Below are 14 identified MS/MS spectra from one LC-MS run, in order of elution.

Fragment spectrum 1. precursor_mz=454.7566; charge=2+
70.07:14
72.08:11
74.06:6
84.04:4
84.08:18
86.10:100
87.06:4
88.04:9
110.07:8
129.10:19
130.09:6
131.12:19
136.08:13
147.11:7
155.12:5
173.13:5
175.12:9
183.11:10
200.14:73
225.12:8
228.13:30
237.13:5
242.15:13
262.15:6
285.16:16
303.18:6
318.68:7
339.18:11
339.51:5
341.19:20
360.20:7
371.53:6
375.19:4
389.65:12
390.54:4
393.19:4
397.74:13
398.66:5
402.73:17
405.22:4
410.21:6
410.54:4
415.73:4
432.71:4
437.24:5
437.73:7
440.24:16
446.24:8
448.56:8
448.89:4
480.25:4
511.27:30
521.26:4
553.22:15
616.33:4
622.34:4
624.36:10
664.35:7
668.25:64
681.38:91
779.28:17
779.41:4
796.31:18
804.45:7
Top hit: NLGLAHQR, confident
Peaks accounted for: 175.12 (y1), 303.18 (y2), 440.24 (y3), 511.27 (y4), 624.36 (y5), 681.38 (y6), 341.19 (y6++), 397.74 (y7++), 228.13 (b2), 285.16 (b3), 664.35 (y6-NH3), 87.06 (a1), 200.14 (a2), 446.24 (prec-NH3++), 242.15 (internal-GLA), 84.04 (imm. Q-NH3), 86.10 (imm. L/I), 110.07 (imm. H)

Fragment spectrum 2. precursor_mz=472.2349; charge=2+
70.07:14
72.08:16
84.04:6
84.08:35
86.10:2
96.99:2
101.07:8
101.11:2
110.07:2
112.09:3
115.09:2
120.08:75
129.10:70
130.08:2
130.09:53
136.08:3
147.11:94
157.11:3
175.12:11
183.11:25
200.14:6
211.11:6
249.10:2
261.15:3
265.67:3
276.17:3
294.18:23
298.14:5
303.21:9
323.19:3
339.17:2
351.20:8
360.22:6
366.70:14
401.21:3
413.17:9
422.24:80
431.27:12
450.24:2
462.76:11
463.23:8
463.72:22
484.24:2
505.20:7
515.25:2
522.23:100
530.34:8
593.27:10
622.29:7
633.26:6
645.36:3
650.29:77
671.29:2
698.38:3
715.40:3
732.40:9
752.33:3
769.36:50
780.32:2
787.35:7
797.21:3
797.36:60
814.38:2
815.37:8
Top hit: RSYDAGFK, confident
Peaks accounted for: 147.11 (y1), 294.18 (y2), 351.20 (y3), 422.24 (y4), 787.35 (y7), 522.23 (b4), 593.27 (b5), 650.29 (b6), 797.36 (b7), 129.10 (y1-H2O), 130.09 (y1-NH3), 276.17 (y2-H2O), 505.20 (b4-NH3), 633.26 (b6-NH3), 780.32 (b7-NH3), 622.29 (a6), 769.36 (a7), 463.23 (prec-H2O++), 463.72 (prec-NH3++), 84.08 (imm. K-NH3), 101.11 (imm. K), 112.09 (imm. R-NH3), 120.08 (imm. F), 136.08 (imm. Y)

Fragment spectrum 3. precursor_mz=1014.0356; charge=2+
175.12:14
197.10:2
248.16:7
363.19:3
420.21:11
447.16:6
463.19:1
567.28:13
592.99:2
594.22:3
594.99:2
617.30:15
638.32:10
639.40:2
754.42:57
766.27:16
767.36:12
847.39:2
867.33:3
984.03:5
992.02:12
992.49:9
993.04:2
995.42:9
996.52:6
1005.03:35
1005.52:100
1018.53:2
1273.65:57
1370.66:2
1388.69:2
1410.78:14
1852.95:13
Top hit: GRVLVNDAQKVTEGQQER, probable
Peaks accounted for: 175.12 (y1), 617.30 (y5), 847.39 (y7), 1273.65 (y11), 1388.69 (y12), 639.40 (b6), 754.42 (b7), 1410.78 (b13), 1852.95 (b17), 1370.66 (y12-H2O), 197.10 (b2-NH3), 1005.03 (prec-H2O++), 1005.52 (prec-NH3++)

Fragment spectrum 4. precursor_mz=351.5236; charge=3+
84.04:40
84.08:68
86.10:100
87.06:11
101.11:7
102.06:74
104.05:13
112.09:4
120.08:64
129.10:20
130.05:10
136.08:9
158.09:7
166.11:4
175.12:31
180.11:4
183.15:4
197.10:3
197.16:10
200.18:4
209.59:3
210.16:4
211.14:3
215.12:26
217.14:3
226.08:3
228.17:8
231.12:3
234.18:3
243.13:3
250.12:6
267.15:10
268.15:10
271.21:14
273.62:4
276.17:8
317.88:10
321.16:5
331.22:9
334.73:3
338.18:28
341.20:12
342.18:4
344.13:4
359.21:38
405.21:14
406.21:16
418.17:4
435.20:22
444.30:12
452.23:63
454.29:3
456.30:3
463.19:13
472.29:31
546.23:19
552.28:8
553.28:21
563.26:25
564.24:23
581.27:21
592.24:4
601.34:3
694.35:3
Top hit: KVMLENYR, confident
Peaks accounted for: 175.12 (y1), 338.18 (y2), 452.23 (y3), 581.27 (y4), 694.35 (y5), 228.17 (b2), 359.21 (b3), 180.11 (b3++), 472.29 (b4), 601.34 (b5), 158.09 (y1-NH3), 321.16 (y2-NH3), 435.20 (y3-NH3), 563.26 (y4-H2O), 564.24 (y4-NH3), 210.16 (b2-H2O), 211.14 (b2-NH3), 341.20 (b3-H2O), 454.29 (b4-H2O), 101.11 (a1), 200.18 (a2), 331.22 (a3), 444.30 (a4), 231.12 (internal-VM), 243.13 (internal-LE), 84.04 (imm. E-H2O), 84.08 (imm. K-NH3), 86.10 (imm. L/I), 87.06 (imm. N), 102.06 (imm. E), 104.05 (imm. M), 112.09 (imm. R-NH3), 136.08 (imm. Y)

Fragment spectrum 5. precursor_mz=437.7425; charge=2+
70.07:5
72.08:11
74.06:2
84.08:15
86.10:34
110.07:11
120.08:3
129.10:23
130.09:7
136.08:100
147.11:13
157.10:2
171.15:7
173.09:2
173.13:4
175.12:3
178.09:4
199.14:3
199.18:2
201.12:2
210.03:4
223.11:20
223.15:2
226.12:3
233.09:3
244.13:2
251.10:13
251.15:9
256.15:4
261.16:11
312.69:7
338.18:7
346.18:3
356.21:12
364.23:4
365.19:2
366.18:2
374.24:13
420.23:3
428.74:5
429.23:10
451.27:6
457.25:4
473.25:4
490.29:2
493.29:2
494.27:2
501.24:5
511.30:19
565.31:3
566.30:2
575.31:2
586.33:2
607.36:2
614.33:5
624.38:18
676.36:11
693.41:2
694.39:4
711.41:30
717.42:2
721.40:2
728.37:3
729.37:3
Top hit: YSLHLNK, confident
Peaks accounted for: 147.11 (y1), 261.16 (y2), 374.24 (y3), 511.30 (y4), 256.15 (y4++), 624.38 (y5), 312.69 (y5++), 711.41 (y6), 356.21 (y6++), 251.10 (b2), 501.24 (b4), 614.33 (b5), 728.37 (b6), 129.10 (y1-H2O), 130.09 (y1-NH3), 244.13 (y2-NH3), 493.29 (y4-H2O), 494.27 (y4-NH3), 607.36 (y5-NH3), 693.41 (y6-H2O), 694.39 (y6-NH3), 233.09 (b2-H2O), 346.18 (b3-H2O), 223.11 (a2), 473.25 (a4), 586.33 (a5), 428.74 (prec-H2O++), 429.23 (prec-NH3++), 173.13 (internal-SL-CO), 201.12 (internal-SL), 223.15 (internal-LH-CO), 251.15 (internal-LH), 338.18 (internal-SLH), 364.23 (internal-LHL), 365.19 (internal-HLN), 451.27 (internal-SLHL), 84.08 (imm. K-NH3), 86.10 (imm. L/I), 110.07 (imm. H), 136.08 (imm. Y)

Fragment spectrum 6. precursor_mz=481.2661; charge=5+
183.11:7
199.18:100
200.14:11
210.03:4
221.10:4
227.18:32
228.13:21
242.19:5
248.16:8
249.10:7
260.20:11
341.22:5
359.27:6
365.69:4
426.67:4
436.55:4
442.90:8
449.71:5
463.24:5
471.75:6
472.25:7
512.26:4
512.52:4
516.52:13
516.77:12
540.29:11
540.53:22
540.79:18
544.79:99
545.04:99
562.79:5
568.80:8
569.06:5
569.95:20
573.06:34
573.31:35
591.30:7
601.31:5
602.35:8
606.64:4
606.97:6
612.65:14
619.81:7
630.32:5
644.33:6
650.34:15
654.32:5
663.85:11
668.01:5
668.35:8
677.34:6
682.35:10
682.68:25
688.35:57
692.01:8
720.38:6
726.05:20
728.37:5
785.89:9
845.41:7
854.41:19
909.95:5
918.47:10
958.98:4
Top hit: LLLNIKHDETHTQEKNEVLK, confident
Peaks accounted for: 260.20 (y2), 359.27 (y3), 602.35 (y5), 663.85 (y11++), 442.90 (y11+++), 728.37 (y12++), 785.89 (y13++), 854.41 (y14++), 569.95 (y14+++), 918.47 (y15++), 612.65 (y15+++), 650.34 (y16+++), 688.35 (y17+++), 726.05 (y18+++), 227.18 (b2), 242.19 (y2-H2O), 845.41 (y14-H2O++), 909.95 (y15-NH3++), 199.18 (a2), 200.14 (internal-LN-CO), 228.13 (internal-LN), 341.22 (internal-LLN)

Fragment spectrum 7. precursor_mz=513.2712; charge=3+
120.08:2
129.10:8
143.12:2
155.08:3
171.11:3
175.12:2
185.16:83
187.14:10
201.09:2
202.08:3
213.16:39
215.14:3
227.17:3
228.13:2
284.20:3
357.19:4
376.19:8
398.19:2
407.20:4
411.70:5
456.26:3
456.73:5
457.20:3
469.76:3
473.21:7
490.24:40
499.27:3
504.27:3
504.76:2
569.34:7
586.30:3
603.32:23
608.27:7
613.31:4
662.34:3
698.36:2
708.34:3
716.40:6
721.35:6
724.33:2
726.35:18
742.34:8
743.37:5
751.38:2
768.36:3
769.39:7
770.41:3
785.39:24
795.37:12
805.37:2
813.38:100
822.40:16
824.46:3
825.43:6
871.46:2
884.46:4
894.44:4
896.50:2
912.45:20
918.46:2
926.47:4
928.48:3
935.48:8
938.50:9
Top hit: TLKYNSDLLNSNR, confident
Peaks accounted for: 175.12 (y1), 376.19 (y3), 490.24 (y4), 603.32 (y5), 716.40 (y6), 918.46 (y8), 662.34 (y11++), 215.14 (b2), 822.40 (b7), 411.70 (b7++), 935.48 (b8), 473.21 (y4-NH3), 586.30 (y5-NH3), 805.37 (b7-NH3), 187.14 (a2)

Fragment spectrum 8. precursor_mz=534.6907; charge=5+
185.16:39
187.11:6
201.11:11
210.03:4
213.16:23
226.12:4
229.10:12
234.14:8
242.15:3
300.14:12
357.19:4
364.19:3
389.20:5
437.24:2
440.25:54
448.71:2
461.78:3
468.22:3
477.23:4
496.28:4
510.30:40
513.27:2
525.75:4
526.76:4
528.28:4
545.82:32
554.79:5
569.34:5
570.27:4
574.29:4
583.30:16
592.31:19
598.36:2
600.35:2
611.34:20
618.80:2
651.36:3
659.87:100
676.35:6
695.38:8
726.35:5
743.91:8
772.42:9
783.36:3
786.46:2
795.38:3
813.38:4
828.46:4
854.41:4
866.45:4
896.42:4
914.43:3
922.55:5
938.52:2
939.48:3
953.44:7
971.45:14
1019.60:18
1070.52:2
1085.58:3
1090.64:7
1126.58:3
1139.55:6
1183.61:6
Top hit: IVAERPGTNSTGPAPMAPPRAPGPLSK, confident
Peaks accounted for: 234.14 (y2), 598.36 (y6), 922.55 (y9), 461.78 (y9++), 1019.60 (y10), 510.30 (y10++), 1090.64 (y11), 545.82 (y11++), 611.34 (y12++), 659.87 (y13++), 440.25 (y13+++), 695.38 (y14++), 743.91 (y15++), 496.28 (y15+++), 772.42 (y16++), 213.16 (b2), 569.34 (b5), 513.27 (b10++), 1126.58 (b11), 1183.61 (b12), 592.31 (b12++), 676.35 (b14++), 242.15 (y5-H2O++), 651.36 (y13-NH3++), 554.79 (b11-H2O++), 583.30 (b12-H2O++), 185.16 (a2), 201.11 (internal-PM-CO), 226.12 (internal-GPA), 229.10 (internal-PM), 300.14 (internal-APM), 357.19 (internal-AER)

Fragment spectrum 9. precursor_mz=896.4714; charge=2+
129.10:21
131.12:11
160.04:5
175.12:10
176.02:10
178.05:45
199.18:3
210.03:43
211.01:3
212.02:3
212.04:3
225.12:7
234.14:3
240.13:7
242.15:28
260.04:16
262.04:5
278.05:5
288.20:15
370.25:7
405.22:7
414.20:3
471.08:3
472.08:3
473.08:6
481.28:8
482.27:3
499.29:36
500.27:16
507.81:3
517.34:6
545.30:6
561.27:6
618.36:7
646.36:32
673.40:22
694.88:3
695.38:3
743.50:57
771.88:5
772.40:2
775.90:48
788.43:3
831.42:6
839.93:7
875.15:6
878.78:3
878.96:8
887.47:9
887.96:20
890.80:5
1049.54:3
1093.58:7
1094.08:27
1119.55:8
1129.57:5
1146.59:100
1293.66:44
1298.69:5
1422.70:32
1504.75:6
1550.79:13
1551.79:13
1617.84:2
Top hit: LQKEFPNFDKQELR, confident
Peaks accounted for: 175.12 (y1), 288.20 (y2), 545.30 (y4), 673.40 (y5), 788.43 (y6), 1049.54 (y8), 1146.59 (y9), 1293.66 (y10), 1422.70 (y11), 1550.79 (y12), 775.90 (y12++), 839.93 (y13++), 242.15 (b2), 370.25 (b3), 499.29 (b4), 646.36 (b5), 1119.55 (b9), 1504.75 (b12), 1617.84 (b13), 1129.57 (y9-NH3), 831.42 (y13-NH3++), 225.12 (b2-NH3), 481.28 (b4-H2O), 482.27 (b4-NH3), 618.36 (a5), 887.47 (prec-H2O++), 887.96 (prec-NH3++), 405.22 (internal-KEF), 1551.79 (y12 13C)

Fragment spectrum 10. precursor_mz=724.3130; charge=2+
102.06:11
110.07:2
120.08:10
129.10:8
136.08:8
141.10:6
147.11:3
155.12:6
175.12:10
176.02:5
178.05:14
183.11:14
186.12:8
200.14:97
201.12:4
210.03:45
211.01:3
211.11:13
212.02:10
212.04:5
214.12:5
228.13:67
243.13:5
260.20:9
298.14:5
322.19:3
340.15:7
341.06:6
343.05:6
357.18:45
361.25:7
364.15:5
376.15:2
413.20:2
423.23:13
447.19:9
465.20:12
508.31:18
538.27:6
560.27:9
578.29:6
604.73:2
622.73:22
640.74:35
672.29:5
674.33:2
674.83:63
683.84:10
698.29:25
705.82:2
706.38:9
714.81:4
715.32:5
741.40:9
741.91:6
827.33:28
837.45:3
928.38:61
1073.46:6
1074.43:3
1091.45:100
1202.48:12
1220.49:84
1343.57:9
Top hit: NLEYTEC(cam)DTFR, confident
Peaks accounted for: 175.12 (y1), 322.19 (y2), 423.23 (y3), 538.27 (y4), 698.29 (y5), 827.33 (y6), 928.38 (y7), 1091.45 (y8), 1220.49 (y9), 228.13 (b2), 357.18 (b3), 1074.43 (y8-NH3), 1202.48 (y9-H2O), 211.11 (b2-NH3), 340.15 (b3-NH3), 200.14 (a2), 715.32 (prec-H2O++), 243.13 (internal-LE), 364.15 (internal-DTF), 102.06 (imm. E), 120.08 (imm. F), 136.08 (imm. Y)

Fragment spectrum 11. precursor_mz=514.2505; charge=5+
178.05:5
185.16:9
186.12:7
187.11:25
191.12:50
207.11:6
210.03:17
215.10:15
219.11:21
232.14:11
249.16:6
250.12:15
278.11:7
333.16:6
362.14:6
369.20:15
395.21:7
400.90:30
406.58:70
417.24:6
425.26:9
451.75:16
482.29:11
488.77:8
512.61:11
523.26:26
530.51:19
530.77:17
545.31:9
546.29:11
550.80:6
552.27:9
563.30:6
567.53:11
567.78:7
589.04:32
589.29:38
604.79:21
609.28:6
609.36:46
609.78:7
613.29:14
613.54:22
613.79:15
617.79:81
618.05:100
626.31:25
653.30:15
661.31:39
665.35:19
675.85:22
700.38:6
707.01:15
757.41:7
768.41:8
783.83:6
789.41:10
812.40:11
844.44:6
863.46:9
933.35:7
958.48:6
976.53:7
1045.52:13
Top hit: VDSFHESTEGKVGYELKDEIER, probable
Peaks accounted for: 417.24 (y3), 546.29 (y4), 661.31 (y5), 789.41 (y6), 395.21 (y6++), 451.75 (y7++), 626.31 (y10++), 675.85 (y11++), 768.41 (y13++), 512.61 (y13+++), 707.01 (y18+++), 215.10 (b2), 609.28 (b11++), 589.29 (y9-NH3++), 617.79 (y10-NH3++), 187.11 (a2), 609.78 (b11++ 13C)

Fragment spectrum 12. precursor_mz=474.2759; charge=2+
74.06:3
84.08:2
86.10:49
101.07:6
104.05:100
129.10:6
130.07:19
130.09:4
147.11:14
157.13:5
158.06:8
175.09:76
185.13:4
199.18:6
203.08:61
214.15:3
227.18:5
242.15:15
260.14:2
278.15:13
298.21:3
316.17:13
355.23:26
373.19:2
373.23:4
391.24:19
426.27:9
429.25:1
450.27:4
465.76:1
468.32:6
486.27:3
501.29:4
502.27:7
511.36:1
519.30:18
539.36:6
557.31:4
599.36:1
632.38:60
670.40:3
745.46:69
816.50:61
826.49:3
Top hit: MAILQIMK, confident
Peaks accounted for: 147.11 (y1), 278.15 (y2), 391.24 (y3), 519.30 (y4), 632.38 (y5), 745.46 (y6), 373.23 (y6++), 816.50 (y7), 203.08 (b2), 316.17 (b3), 429.25 (b4), 557.31 (b5), 670.40 (b6), 129.10 (y1-H2O), 130.09 (y1-NH3), 260.14 (y2-H2O), 501.29 (y4-H2O), 502.27 (y4-NH3), 175.09 (a2), 465.76 (prec-NH3++), 157.13 (internal-AI-CO), 185.13 (internal-AI), 199.18 (internal-IL-CO), 214.15 (internal-LQ-CO), 227.18 (internal-IL), 242.15 (internal-LQ), 298.21 (internal-AIL), 355.23 (internal-ILQ), 373.19 (internal-QIM), 426.27 (internal-AILQ), 468.32 (internal-ILQI), 486.27 (internal-LQIM), 84.08 (imm. K-NH3), 86.10 (imm. L/I), 101.07 (imm. Q), 104.05 (imm. M)

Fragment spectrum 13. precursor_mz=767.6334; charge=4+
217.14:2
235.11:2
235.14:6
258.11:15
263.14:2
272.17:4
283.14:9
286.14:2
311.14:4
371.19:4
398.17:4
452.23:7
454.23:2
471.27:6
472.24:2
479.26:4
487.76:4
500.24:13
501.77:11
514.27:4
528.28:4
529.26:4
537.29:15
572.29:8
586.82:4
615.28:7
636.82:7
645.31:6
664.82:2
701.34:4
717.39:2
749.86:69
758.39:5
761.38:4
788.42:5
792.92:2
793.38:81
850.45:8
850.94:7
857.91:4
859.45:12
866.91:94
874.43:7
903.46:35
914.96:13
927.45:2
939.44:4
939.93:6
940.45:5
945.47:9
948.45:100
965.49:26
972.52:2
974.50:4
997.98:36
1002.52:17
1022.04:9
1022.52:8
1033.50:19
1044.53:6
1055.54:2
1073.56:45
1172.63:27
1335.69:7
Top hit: KPGTVSFADVAVYFSPEEWGC(cam)LRPAQR, confident
Peaks accounted for: 471.27 (y4), 479.26 (y8++), 572.29 (y9++), 636.82 (y10++), 701.34 (y11++), 749.86 (y12++), 500.24 (y12+++), 793.38 (y13++), 529.26 (y13+++), 866.91 (y14++), 948.45 (y15++), 997.98 (y16++), 1033.50 (y17++), 717.39 (b7), 788.42 (b8), 903.46 (b9), 452.23 (b9++), 1002.52 (b10), 501.77 (b10++), 1073.56 (b11), 537.29 (b11++), 1172.63 (b12), 586.82 (b12++), 1335.69 (b13), 857.91 (y14-H2O++), 939.44 (y15-H2O++), 939.93 (y15-NH3++), 1055.54 (b11-H2O), 528.28 (b11-H2O++), 235.11 (internal-SF), 235.14 (internal-VY-CO), 263.14 (internal-VY), 283.14 (internal-YF-CO), 286.14 (internal-ADV), 311.14 (internal-YF), 398.17 (internal-YFS)

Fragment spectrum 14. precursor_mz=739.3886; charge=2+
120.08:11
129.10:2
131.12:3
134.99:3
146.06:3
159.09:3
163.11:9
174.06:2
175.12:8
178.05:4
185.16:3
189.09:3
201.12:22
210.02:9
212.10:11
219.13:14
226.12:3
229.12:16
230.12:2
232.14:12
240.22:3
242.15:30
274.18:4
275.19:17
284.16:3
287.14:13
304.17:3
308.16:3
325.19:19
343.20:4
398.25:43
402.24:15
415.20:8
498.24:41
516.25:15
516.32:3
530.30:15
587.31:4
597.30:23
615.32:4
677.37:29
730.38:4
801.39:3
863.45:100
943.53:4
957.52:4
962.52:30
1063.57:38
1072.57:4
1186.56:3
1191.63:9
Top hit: (ac)-MLQTVWFQGLGR, confident
Peaks accounted for: 175.12 (y1), 232.14 (y2), 402.24 (y4), 530.30 (y5), 677.37 (y6), 863.45 (y7), 962.52 (y8), 1063.57 (y9), 1191.63 (y10), 174.06 (b1), 287.14 (b2), 415.20 (b3), 516.25 (b4), 615.32 (b5), 801.39 (b6), 587.31 (y10-H2O++), 498.24 (b4-H2O), 597.30 (b5-H2O), 146.06 (a1), 730.38 (prec-H2O++), 201.12 (internal-TV), 212.10 (internal-QT-H2O), 230.12 (internal-QT), 242.15 (internal-LQ), 325.19 (internal-LQT-H2O), 343.20 (internal-LQT), 120.08 (imm. F), 159.09 (imm. W)

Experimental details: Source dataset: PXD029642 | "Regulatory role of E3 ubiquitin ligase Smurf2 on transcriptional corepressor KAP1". The biological source of the sample is Homo sapiens. Experimental condition: strain: HEK293T; material: cells; genotype: FLAG-KAP1 overexpression. The digest was prepared with trypsin. MS/MS on Q Exactive, fragmentation by HCD.